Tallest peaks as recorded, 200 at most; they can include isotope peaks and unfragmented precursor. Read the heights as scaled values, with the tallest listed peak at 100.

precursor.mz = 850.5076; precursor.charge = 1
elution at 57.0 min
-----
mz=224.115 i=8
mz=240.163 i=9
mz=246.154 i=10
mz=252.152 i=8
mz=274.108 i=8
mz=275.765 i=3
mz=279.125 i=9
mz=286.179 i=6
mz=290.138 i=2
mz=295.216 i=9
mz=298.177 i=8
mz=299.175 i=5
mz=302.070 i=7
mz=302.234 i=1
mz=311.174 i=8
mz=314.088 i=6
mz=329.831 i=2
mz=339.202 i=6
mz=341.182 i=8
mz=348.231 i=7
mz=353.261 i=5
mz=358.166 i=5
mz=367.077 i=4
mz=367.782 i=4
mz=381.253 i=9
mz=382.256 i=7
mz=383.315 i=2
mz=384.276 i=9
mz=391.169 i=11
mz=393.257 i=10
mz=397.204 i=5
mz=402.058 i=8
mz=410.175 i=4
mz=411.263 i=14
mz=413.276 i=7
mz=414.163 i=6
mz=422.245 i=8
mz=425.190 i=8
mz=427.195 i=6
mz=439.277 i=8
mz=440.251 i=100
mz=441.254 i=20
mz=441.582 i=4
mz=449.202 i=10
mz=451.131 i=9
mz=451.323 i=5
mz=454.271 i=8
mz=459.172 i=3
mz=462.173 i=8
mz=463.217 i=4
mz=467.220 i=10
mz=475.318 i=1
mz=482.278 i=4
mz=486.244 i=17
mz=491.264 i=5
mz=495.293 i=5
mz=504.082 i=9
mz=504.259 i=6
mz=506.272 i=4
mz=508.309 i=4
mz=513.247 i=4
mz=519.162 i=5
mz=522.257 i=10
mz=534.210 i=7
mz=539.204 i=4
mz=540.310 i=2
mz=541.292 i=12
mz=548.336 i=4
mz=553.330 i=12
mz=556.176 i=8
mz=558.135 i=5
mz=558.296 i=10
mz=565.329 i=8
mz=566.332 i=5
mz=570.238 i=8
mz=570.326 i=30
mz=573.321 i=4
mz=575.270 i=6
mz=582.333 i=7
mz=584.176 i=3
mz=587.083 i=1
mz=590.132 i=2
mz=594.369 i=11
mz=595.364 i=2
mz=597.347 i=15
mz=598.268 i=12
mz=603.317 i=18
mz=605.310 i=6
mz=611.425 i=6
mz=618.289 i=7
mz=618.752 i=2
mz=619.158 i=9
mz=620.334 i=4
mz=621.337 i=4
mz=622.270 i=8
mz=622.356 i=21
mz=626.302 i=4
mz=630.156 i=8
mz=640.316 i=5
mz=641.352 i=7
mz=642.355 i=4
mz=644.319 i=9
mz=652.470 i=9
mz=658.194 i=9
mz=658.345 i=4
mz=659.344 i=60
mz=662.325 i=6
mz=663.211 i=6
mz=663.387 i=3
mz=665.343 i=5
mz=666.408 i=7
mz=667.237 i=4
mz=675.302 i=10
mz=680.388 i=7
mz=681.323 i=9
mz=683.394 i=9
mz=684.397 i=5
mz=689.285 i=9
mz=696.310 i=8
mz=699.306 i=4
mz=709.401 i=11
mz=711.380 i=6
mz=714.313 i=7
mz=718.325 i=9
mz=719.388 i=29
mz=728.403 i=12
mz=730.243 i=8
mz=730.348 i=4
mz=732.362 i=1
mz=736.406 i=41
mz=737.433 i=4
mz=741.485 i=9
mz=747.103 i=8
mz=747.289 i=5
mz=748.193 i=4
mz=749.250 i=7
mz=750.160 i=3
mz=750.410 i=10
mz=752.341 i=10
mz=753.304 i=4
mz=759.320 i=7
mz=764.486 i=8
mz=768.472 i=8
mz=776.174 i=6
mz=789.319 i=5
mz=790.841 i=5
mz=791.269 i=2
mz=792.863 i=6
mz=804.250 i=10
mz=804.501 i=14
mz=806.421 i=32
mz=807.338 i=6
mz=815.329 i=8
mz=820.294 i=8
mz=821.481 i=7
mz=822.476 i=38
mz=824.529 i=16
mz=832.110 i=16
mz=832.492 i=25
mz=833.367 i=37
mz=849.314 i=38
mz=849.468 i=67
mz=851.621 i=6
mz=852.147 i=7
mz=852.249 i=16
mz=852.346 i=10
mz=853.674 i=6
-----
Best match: LVPTPNPI
Probability: 50%
Other possibilities: LPSLPGGPL (confidence 35%)
Another sequence also explains some of the peaks.
Neutral mass: 849.500 Da
Labelled peaks, taking the likeliest candidate: 440.251 y4, 541.292 y5, 737.433 y7, 411.263 b4, 508.309 b5, 622.356 b6, 719.388 b7, 422.245 y4-H2O, 620.334 y6-H2O, 393.257 b4-H2O, 605.310 b6-NH3, 594.369 a6, 832.492 precursor-H2O, 441.254 y4 13C, 595.364 a6 13C, 621.337 y6-H2O 13C

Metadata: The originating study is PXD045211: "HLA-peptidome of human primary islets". The specimen is from Homo sapiens. Sample conditions: material: pancreatic islets; clinical group: non-diabetic donor; treatment: none (untreated); extract: HLA class I-bound peptides (W6/32 immunoprecipitation). No protease step here; the peptides were measured undigested. Spectra were acquired on timsTOF SCP.